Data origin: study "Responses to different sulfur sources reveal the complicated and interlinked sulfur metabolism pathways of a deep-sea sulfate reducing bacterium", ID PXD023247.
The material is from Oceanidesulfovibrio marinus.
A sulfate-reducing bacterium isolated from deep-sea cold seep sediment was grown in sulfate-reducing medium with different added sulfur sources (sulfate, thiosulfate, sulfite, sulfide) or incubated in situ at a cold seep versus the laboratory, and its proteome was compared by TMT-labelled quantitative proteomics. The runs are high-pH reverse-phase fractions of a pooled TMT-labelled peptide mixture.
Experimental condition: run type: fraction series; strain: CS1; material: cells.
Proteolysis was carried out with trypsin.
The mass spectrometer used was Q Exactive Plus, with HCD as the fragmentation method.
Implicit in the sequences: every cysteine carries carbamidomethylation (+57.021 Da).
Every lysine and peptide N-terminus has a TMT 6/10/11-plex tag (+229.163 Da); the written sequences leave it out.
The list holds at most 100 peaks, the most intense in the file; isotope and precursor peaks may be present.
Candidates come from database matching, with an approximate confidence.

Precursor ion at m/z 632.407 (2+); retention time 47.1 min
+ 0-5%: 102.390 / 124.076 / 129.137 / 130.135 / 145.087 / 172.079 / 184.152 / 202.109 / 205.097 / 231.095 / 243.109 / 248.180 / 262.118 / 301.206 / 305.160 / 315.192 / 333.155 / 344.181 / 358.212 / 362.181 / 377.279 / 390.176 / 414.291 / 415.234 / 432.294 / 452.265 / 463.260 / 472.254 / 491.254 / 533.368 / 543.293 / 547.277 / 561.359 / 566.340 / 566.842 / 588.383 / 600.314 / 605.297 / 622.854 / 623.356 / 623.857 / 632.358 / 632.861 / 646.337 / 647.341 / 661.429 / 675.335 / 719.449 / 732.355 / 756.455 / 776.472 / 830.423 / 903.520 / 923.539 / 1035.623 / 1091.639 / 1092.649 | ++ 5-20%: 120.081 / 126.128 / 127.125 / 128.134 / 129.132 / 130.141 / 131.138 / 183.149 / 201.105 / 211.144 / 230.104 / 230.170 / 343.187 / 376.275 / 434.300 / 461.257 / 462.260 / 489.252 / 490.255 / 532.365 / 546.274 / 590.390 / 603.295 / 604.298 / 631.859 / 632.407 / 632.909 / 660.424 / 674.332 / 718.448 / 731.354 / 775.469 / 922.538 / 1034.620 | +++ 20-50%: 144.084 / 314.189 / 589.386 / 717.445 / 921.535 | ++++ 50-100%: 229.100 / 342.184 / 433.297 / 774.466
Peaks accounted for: y1 (376.28), b1 (301.21), b2 (414.29), b3 (561.36), b4 (660.42), parent(2+) (632.41), F immonium (120.08), cleaved tag (230.17), reporter (126.13), reporter (127.13), reporter (128.13), reporter (129.13), reporter (129.14), reporter (130.14), reporter (130.14), reporter (131.14), y1+i (377.28), parent(2+)+i (632.91), b4+i (661.43)
Top hit: ALFVIDK - 0.90
Modified residues: only the fixed ones
Theoretical neutral mass: 1262.8004 Da
Bond coverage: 5 of 6
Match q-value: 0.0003
Precursor neutral mass: 1262.799 Da